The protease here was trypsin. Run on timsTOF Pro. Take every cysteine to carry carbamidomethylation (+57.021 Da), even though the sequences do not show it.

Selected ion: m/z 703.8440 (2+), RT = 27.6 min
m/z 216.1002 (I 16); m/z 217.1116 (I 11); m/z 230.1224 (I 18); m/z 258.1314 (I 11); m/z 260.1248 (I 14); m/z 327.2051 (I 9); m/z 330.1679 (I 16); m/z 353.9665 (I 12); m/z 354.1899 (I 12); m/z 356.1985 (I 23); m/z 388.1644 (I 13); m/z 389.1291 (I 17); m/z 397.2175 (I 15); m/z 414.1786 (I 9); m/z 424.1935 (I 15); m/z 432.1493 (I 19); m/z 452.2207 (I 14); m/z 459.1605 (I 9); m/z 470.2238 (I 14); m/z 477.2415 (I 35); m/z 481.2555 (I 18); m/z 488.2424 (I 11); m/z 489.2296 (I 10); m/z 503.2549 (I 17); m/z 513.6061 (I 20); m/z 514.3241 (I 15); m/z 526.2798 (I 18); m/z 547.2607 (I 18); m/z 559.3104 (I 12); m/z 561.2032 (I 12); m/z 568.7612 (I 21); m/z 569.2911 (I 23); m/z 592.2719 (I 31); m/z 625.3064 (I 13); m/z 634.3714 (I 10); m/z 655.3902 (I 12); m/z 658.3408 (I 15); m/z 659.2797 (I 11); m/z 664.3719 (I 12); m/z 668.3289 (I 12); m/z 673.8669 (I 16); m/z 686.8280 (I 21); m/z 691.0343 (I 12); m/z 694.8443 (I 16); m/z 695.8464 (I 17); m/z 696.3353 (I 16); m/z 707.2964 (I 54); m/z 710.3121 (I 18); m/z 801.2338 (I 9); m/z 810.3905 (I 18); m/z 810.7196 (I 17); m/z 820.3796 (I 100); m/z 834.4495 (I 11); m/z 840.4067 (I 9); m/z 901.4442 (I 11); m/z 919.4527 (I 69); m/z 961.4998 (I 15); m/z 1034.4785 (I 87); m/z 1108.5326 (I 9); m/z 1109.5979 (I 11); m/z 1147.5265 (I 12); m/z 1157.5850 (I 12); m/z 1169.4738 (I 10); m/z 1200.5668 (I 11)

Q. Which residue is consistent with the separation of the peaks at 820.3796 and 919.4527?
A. The gap is 99.0731, which matches valine (V), residue mass 99.0684.

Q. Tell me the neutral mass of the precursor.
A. 1405.673 Da, obtained as 2 × (m/z − 1.00728).

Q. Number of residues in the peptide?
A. The peptide has 13 residues.

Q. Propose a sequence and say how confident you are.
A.
  TGTIDVLDDSQSR (0.99)

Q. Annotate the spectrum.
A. [(260.1248, "b3"), (330.1679, "TID internal"), (470.2238, "b5-H2O"), (477.2415, "y4"), (488.2424, "b5"), (569.2911, "b6-H2O"), (592.2719, "y5"), (694.8443, "precursor-H2O^2"), (707.2964, "y6"), (820.3796, "y7"), (901.4442, "y8-H2O"), (919.4527, "y8"), (1034.4785, "y9")]